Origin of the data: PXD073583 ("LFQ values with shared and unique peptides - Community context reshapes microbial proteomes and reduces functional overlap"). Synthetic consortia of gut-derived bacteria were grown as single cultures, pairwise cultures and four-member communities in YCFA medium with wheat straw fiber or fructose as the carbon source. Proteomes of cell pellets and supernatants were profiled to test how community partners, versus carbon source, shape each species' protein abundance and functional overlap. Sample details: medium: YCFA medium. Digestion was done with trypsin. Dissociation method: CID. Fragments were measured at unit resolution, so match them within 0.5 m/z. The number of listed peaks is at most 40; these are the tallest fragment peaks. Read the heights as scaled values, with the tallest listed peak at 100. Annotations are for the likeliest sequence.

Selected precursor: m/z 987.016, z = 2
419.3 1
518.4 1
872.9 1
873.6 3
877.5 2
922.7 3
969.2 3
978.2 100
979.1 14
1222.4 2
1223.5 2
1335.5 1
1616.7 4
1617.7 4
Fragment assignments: {"419.3": "y3", "518.4": "y4", "877.5": "y7", "1222.4": "y10", "1335.5": "y11", "1616.7": "y14", "922.7": "y16(2+)", "978.2": "prec-H2O(2+)", "1223.5": "y10 M+1", "1617.7": "y14 M+1"}
Matches:
#1 EVKPLAIETDETEVFPR (99%)
Modified residues: none | Calculated mass: 1972.0153 Da | Share of listed intensity explained: 85% | Bond coverage: 7 of 16 | Residues whose order the peaks leave open: V2-K3, P4-A6, E8-D10, E11-E13, F15-R17